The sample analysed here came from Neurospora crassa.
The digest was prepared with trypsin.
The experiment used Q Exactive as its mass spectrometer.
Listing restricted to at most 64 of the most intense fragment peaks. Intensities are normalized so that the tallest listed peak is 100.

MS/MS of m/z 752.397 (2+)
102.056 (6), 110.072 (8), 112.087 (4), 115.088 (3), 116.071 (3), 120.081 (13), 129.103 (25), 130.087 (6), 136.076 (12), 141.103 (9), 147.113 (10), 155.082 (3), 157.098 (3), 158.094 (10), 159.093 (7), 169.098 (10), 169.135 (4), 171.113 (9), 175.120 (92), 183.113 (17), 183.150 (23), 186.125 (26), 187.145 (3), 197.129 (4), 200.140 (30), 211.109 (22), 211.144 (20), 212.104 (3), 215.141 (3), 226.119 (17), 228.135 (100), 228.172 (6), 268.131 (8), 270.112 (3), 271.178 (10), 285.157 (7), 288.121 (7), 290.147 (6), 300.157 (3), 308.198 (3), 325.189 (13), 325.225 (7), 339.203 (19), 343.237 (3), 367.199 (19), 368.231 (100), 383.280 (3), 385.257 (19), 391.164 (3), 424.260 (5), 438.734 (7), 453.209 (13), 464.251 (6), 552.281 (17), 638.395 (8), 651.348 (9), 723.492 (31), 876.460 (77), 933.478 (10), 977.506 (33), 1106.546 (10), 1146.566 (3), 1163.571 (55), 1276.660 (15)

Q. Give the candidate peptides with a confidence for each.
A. {"INIGETPQVVYDR": "99%"}

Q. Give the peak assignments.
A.
| m/z | ion |
|---|---|
| 175.120 | y1 |
| 290.147 | y2 |
| 453.209 | y3 |
| 552.281 | y4 |
| 651.348 | y5 |
| 876.460 | y7 |
| 438.734 | y7^2+ |
| 977.506 | y8 |
| 1106.546 | y9 |
| 1163.571 | y10 |
| 1276.660 | y11 |
| 228.135 | b2 |
| 158.094 | y1-17 |
| 211.109 | b2-17 |
| 200.140 | a2 |
| 171.113 | int(IG) |
| 226.119 | int(PQ) |
| 285.157 | int(NIG) |
| 288.121 | int(GET) |
| 300.157 | int(IGE) |
| 325.189 | int(PQV) |
| 424.260 | int(PQVV) |
| 102.056 | imm. E |
| 112.087 | imm. R-17 |
| 136.076 | imm. Y |

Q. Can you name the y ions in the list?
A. y1, y2, y3, y4, y5, y7, y8, y9, y10 and y11.

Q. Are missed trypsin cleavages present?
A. No.